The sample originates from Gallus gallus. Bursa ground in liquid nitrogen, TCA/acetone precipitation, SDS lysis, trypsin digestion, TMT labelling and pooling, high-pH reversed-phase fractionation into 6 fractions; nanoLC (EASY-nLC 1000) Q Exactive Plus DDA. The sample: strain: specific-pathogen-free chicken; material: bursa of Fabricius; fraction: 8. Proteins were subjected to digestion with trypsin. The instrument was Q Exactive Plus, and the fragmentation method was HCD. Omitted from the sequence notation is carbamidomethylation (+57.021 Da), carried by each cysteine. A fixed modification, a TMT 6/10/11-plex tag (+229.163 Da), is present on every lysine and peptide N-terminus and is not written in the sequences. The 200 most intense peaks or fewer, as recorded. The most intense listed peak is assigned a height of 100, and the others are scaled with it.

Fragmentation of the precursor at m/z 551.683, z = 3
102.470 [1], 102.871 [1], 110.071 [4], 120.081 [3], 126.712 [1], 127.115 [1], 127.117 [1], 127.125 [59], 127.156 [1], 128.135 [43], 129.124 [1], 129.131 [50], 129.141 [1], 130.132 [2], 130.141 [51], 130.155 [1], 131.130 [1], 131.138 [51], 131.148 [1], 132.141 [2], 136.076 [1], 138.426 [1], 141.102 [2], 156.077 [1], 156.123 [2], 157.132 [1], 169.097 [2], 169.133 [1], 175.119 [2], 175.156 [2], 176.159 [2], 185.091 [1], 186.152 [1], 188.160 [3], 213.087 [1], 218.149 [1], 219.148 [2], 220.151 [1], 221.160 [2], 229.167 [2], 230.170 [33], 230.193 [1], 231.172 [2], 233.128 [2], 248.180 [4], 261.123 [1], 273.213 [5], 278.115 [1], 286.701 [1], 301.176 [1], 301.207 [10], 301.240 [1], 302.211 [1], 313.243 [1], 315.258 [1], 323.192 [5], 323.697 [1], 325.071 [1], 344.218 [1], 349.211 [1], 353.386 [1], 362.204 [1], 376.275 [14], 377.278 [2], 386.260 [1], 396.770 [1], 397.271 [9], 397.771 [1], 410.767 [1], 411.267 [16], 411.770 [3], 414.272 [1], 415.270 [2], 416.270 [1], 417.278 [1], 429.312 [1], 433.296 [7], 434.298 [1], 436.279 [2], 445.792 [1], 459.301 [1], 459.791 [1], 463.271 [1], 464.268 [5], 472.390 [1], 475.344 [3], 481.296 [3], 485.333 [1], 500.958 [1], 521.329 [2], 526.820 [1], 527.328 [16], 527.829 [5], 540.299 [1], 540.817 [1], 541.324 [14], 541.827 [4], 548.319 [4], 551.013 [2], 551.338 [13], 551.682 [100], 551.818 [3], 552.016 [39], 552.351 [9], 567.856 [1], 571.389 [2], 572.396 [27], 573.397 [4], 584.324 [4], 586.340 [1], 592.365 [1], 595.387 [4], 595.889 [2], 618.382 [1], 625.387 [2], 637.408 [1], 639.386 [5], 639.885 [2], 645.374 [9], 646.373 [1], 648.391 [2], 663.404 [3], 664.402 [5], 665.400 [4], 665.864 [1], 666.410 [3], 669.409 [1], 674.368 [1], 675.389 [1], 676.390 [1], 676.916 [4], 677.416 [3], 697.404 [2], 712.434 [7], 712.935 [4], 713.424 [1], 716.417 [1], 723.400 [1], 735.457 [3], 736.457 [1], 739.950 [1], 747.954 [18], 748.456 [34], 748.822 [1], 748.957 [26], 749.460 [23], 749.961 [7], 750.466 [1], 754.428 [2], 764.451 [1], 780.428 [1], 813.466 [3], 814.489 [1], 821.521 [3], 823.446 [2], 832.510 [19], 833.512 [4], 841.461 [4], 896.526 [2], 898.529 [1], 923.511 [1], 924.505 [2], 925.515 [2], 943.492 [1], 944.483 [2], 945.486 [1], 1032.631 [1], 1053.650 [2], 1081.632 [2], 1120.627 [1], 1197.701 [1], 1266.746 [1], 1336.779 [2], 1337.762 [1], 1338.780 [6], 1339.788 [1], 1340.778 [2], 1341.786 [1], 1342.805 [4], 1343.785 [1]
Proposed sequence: AYKPYPVK - 0.99
Formula: C72[13C]12H132N13[15N]3O17
Theoretical neutral mass: 1652.0270 Da
Bond coverage: 7 of 7
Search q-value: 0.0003
Source protein: X-ray repair cross-complementing protein 5 (XRCC6, O93257)
Residues: 302-309
Annotation:
127.13 → reporter ion
128.14 → reporter ion
129.13 → reporter ion
129.14 → reporter ion
130.13 → reporter ion
130.14 → reporter ion
131.13 → reporter ion
131.14 → reporter ion
131.15 → reporter ion
132.14 → reporter ion isotope
136.08 → Y immonium
230.17 → cleaved tag
231.17 → cleaved tag isotope
273.21 → a1+
286.70 → y3++
301.21 → b1+
302.21 → b1+ isotope
376.28 → y1+
377.28 → y1+ isotope
411.27 → b3++
411.77 → b3++ isotope
436.28 → a2+
459.79 → b4++
464.27 → b2+
475.34 → y2+
541.32 → b5++
541.83 → b5++ isotope
551.68 → precursor+++
552.02 → precursor+++ isotope
552.35 → precursor+++ 2nd isotope
572.40 → y3+
573.40 → y3+ isotope
595.39 → y6++
595.89 → y6++ isotope
618.38 → internal YKP
639.39 → b7++
639.89 → b7++ isotope
676.92 → y7++
677.42 → y7++ isotope
735.46 → y4+
736.46 → y4+ isotope
821.52 → b3+
832.51 → y5+
833.51 → y5+ isotope
1053.65 → a5+
1081.63 → b5+